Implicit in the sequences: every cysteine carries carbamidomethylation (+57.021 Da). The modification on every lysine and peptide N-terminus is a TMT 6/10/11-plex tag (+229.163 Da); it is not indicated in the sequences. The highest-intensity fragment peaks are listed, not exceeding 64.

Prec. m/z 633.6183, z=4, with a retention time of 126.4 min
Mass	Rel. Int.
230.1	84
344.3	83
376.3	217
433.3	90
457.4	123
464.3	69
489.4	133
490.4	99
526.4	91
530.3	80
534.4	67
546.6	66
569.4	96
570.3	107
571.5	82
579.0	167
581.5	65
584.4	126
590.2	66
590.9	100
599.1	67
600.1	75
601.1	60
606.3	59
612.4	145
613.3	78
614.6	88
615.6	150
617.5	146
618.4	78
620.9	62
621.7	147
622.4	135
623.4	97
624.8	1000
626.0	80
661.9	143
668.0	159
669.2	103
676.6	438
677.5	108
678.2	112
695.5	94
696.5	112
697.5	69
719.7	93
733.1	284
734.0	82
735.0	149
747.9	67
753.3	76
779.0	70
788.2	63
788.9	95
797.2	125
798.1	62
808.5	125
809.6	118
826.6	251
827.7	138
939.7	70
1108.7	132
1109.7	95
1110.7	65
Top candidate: IQLLELQLATQHICHQK
Est. probability: 0.99
Modified residues: only the fixed ones | Chemical formula: C107[13C]8H193N29[15N]2O30S | Monoisotopic mass: 2530.4459 Da | Mass error: -0.7 ppm | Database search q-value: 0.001 | Species: Homo sapiens | Observed mass: 2530.444 Da
Matched peaks: 676.6: y9++ | 733.1: y10++ | 826.6: b5 | 376.3: y1 | 617.5: b9-H2O++ | 827.7: b5 iso1 | 584.4: b3 | 808.5: b5-H2O | 797.2: y11++ | 590.9: b8++ | 719.7: b16+++ | 526.4: y6++ | 939.7: b6

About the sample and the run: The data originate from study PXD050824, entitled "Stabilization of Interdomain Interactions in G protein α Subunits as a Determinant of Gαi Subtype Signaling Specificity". The sample analysed here came from Homo sapiens. The proteins had been digested by trypsin. Mass spectrometer Orbitrap Fusion, fragmentation CID. Fragment m/z values are accurate only to about 0.5.